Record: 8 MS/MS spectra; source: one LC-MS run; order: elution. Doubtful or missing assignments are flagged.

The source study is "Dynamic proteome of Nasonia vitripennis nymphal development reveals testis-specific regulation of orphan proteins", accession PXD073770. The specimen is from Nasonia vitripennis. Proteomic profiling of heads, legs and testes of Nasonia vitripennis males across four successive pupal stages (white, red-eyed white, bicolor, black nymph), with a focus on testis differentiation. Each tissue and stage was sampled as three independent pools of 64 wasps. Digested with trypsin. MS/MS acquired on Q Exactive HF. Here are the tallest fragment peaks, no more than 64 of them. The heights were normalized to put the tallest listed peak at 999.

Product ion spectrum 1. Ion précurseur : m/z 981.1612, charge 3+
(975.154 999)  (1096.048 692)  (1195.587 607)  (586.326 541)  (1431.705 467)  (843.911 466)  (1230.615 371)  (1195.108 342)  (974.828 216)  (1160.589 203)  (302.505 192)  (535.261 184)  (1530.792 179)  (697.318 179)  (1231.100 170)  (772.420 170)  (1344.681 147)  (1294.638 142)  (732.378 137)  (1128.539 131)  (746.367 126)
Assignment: QSHKAPTPPSNHQVSGGASGGSVSVPVSQR as its M+1 isotope
How sure: strong, 85%
Next best: another sequence or form (very weak, 15%)
Formula: C122H198N42O43; Monoisotopic mass: 2939.4598 Da; From protein: Mitogen-activated protein kinase kinase kinase kinase (A0A7M7G4Y6)
Annotated peaks: 535.261 -> b5-NH3; 586.326 -> y5; 732.378 -> b7-H2O; 746.367 -> b14-H2O^2; 772.420 -> y7; 974.828 -> parent-H2O^3; 975.154 -> parent-NH3^3; 1096.048 -> y23^2; 1128.539 -> b24^2; 1195.108 -> y25^2; 1230.615 -> y26^2; 1294.638 -> y27^2; 1344.681 -> y15; 1431.705 -> y16; 1530.792 -> y17

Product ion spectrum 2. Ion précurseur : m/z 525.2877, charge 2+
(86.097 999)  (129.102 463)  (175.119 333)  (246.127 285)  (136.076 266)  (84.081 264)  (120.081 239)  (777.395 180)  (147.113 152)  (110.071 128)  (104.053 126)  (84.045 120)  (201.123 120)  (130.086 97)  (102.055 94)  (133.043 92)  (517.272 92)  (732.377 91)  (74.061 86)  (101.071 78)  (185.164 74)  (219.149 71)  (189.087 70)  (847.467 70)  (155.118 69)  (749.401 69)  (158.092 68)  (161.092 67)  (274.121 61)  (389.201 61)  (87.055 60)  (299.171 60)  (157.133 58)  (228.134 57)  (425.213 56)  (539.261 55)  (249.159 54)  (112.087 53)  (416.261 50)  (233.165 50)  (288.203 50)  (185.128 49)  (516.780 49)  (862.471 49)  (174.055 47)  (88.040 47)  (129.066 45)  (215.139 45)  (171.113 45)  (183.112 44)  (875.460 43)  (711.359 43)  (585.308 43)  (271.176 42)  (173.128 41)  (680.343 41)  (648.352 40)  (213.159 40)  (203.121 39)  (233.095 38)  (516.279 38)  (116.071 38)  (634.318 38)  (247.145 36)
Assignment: LGGAIAEQLR and a sodium ion in place of a proton (+21.982 Da), position not fixed by the fragments
How sure: moderate, 65%
Next best: another sequence or form (very weak, 35%)
Annotated peaks: 84.045 -> imm(Q-NH3); 86.097 -> imm(L/I); 101.071 -> imm(Q); 112.087 -> imm(R-NH3); 158.092 -> y1-NH3; 171.113 -> b2; 175.119 -> y1; 228.134 -> b3; 271.176 -> y2-NH3; 288.203 -> y2; 299.171 -> b4; 416.261 -> y3; 516.279 -> parent-H2O^2; 516.780 -> parent-NH3^2; 634.318 -> b7; 847.467 -> a9; 875.460 -> b9

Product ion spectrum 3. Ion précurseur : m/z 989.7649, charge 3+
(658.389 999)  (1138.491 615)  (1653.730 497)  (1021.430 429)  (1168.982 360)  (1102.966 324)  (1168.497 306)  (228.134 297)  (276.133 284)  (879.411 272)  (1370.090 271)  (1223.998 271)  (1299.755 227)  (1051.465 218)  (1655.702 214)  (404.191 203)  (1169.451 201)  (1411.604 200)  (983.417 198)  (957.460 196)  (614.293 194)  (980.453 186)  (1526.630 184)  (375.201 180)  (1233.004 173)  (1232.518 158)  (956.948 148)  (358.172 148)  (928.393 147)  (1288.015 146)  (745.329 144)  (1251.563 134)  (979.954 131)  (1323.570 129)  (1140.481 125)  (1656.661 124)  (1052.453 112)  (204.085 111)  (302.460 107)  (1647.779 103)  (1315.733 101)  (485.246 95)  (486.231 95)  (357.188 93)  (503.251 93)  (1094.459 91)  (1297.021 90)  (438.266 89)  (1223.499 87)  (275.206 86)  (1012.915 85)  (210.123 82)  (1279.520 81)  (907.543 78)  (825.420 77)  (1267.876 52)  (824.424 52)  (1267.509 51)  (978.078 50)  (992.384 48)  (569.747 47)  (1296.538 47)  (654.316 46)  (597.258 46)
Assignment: QVFQQMYGESLEDC[+57.0215]ISGDC[+57.0215]SGHYKK as its M+1 isotope
How sure: very strong, 98%
Next best: -
Formula: C125H188N34O44S3; Monoisotopic mass: 2965.2681 Da
Annotated peaks: 210.123 -> b2-H2O; 228.134 -> b2; 275.206 -> y2; 276.133 -> FQ internal; 357.188 -> b3-H2O; 358.172 -> b3-NH3; 375.201 -> b3; 404.191 -> FQQ internal; 438.266 -> y3; 485.246 -> b4-H2O; 486.231 -> b4-NH3; 569.747 -> y10^2; 614.293 -> b5-NH3; 745.329 -> b6-NH3; 879.411 -> y7; 928.393 -> y16^2; 983.417 -> parent-H2O^3; 1012.915 -> y18-NH3^2; 1021.430 -> y18^2; 1051.465 -> y9; 1094.459 -> b9-NH3; 1102.966 -> y19^2; 1138.491 -> y10; 1168.497 -> y20^2; 1223.499 -> y21-H2O^2; 1223.998 -> y21-NH3^2; 1232.518 -> y21^2; 1251.563 -> y11; 1288.015 -> y22-NH3^2; 1296.538 -> y22^2; 1370.090 -> y23^2; 1411.604 -> y12; 1526.630 -> y13; 1655.702 -> y14

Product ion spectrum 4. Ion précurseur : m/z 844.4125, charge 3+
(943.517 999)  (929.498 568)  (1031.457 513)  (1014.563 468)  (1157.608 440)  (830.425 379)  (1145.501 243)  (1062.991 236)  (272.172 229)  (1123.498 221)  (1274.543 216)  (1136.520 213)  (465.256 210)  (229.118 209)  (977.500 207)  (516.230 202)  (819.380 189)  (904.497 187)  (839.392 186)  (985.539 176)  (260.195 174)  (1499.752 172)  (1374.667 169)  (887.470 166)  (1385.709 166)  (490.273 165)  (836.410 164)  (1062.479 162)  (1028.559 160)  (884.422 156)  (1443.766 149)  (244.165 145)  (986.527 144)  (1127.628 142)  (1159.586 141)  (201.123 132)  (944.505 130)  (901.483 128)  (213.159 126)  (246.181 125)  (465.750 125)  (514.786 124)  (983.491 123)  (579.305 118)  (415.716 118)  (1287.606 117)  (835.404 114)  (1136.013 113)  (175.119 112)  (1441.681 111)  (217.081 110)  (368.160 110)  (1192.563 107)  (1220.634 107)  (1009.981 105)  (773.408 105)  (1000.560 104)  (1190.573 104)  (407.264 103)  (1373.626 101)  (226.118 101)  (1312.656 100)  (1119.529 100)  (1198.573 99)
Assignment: GRLYPWGVVEVENPDHC[+57.0215]DFIK as its M+1 isotope
How sure: very strong, 99%
Next best: -
Formula: C115H168N30O33S; Monoisotopic mass: 2529.2111 Da; From protein: Septin (100114230, A0A7M7M2C1)
Annotated peaks: 201.123 -> VE-CO internal; 229.118 -> VE internal; 260.195 -> y2; 407.264 -> y3; 415.716 -> b7^2; 465.256 -> b8^2; 490.273 -> b4; 514.786 -> b9^2; 516.230 -> y8^2; 579.305 -> b10^2; 773.408 -> b6; 819.380 -> y6; 830.425 -> b7; 929.498 -> b8; 1028.559 -> b9; 1031.457 -> y8; 1062.479 -> b18^2; 1136.013 -> b19^2; 1136.520 -> b19^2 iso1; 1145.501 -> y9; 1157.608 -> b10; 1192.563 -> b20^2; 1274.543 -> y10; 1373.626 -> y11; 1385.709 -> b12; 1499.752 -> b13

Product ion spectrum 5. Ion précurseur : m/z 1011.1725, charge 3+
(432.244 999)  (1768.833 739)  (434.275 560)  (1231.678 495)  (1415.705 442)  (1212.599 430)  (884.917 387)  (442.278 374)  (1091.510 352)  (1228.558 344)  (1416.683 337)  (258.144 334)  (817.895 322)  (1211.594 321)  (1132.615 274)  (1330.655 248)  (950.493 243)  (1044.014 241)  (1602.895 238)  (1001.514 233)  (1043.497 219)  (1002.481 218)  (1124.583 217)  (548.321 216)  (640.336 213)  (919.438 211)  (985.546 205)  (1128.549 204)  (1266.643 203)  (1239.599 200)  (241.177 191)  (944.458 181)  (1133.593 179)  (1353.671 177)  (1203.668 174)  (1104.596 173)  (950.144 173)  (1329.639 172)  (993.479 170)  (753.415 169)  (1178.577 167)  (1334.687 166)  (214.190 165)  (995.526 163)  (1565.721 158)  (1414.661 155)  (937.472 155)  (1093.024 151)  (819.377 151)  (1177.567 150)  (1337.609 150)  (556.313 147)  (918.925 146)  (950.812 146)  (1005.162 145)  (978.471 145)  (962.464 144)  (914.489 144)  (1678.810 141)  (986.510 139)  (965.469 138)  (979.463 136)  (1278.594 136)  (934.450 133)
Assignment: unidentified

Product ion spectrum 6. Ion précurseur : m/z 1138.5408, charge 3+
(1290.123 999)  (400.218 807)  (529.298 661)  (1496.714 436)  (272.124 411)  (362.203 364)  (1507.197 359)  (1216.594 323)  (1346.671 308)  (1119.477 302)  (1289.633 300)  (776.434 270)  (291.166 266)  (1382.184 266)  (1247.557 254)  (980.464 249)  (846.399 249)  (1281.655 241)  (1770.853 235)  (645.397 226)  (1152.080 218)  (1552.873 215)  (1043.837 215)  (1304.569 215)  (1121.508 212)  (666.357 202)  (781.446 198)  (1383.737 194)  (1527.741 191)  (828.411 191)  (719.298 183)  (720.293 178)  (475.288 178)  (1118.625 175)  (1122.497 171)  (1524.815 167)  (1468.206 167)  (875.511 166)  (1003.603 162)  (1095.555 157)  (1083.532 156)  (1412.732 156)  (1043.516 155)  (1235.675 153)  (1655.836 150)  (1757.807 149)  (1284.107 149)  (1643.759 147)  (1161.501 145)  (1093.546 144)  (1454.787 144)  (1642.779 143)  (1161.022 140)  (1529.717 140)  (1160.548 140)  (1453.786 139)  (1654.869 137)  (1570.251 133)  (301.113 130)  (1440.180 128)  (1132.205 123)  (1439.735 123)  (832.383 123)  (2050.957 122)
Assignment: KVGDPFSDGTDQGPQIDQDMYDKVMGLIASGK as its M+1 isotope
How sure: very strong, 99%
Next best: -
Formula: C146H230N38O52S2; Monoisotopic mass: 3411.5963 Da; From protein: Aldehyde dehydrogenase domain-containing protein (A0A7M7QWC3)
Annotated peaks: 272.124 -> VGD internal; 291.166 -> y3; 301.113 -> DQG internal; 362.203 -> y4; 400.218 -> b4; 475.288 -> y5; 645.397 -> y7; 776.434 -> y8; 828.411 -> y15^2; 846.399 -> b8; 875.511 -> y9; 1003.603 -> y10; 1083.532 -> y20^2; 1118.625 -> y11; 1119.477 -> b11; 1132.205 -> parent-H2O^3; 1247.557 -> b12; 1284.107 -> y24^2; 1304.569 -> b13; 1412.732 -> y13; 1507.197 -> y28^2; 1527.741 -> y14; 1642.779 -> b16; 1655.836 -> y15; 1757.807 -> b17; 1770.853 -> y16

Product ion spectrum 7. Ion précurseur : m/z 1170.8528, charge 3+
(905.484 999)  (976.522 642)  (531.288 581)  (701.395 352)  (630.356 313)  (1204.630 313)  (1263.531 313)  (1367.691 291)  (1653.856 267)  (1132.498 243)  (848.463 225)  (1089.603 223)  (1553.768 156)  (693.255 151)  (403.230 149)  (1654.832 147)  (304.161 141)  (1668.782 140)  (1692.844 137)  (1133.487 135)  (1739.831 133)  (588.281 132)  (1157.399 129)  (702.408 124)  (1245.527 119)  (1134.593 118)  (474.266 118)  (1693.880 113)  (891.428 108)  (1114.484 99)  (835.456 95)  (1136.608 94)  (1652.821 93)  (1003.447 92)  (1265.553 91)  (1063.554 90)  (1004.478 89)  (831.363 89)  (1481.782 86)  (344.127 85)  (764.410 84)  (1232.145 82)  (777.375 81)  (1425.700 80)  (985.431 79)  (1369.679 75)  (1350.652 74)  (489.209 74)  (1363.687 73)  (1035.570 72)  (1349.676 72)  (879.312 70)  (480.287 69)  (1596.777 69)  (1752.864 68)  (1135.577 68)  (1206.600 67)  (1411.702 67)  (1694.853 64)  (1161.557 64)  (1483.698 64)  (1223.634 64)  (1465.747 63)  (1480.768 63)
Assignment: AGC[+57.0215]SLVGGETAEMPDMYADGEYDLAGFAVGAVER as its M+2 isotope
How sure: very strong, 99%
Next best: -
Formula: C149H226N38O54S3; Monoisotopic mass: 3507.5269 Da; From protein: Trifunctional purine biosynthetic protein adenosine-3 (A0A7M7G3M4)
Annotated peaks: 304.161 -> y2; 344.127 -> MPD internal; 403.230 -> y3; 474.266 -> y4; 489.209 -> b5; 531.288 -> y5; 588.281 -> b6; 630.356 -> y6; 693.255 -> PDMYAD internal; 701.395 -> y7; 777.375 -> y15^2; 831.363 -> b9; 848.463 -> y8; 905.484 -> y9; 976.522 -> y10; 985.431 -> b11-H2O; 1003.447 -> b11; 1089.603 -> y11; 1114.484 -> b12-H2O; 1132.498 -> b12; 1204.630 -> y12; 1245.527 -> b13-H2O; 1263.531 -> b13; 1349.676 -> y13-H2O; 1367.691 -> y13; 1553.768 -> y15; 1668.782 -> y16; 1739.831 -> y17

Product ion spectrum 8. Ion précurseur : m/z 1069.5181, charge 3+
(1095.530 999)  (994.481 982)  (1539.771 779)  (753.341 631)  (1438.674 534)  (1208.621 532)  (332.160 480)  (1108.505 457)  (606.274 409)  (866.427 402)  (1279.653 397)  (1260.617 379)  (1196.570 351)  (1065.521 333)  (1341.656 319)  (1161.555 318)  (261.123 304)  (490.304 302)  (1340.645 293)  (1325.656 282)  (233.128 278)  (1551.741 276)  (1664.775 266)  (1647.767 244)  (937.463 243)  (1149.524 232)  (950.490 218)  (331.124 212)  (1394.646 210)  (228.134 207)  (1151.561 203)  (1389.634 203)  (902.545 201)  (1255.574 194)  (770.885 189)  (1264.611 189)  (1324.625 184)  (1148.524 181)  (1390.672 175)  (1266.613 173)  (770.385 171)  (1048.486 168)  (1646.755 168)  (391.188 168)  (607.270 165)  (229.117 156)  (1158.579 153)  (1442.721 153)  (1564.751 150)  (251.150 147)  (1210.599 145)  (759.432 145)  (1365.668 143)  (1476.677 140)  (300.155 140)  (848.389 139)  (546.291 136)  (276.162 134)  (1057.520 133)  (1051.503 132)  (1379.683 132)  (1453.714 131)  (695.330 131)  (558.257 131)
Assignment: DTNLDETMKLVESSTPYALTGAIFSQDEK as its M+3 isotope
How sure: very strong, 99%
Next best: -
Formula: C138H219N33O52S; Monoisotopic mass: 3202.5228 Da; From protein: Multifunctional fusion protein (A0A7M7LJ07)
Annotated peaks: 228.134 -> NL internal; 229.117 -> LD internal; 233.128 -> PY-CO internal; 261.123 -> PY internal; 331.124 -> b3; 332.160 -> PYA internal; 391.188 -> y3; 546.291 -> PYALT internal; 606.274 -> y5; 695.330 -> b12^2; 753.341 -> y6; 770.385 -> y14^2; 770.885 -> y14^2 iso1; 866.427 -> y7; 937.463 -> y8; 994.481 -> y9; 1095.530 -> y10; 1161.555 -> b10; 1208.621 -> y11; 1260.617 -> b11; 1279.653 -> y12; 1389.634 -> b12; 1442.721 -> y13; 1476.677 -> b13; 1539.771 -> y14; 1646.755 -> b15-H2O; 1647.767 -> b15-NH3; 1664.775 -> b15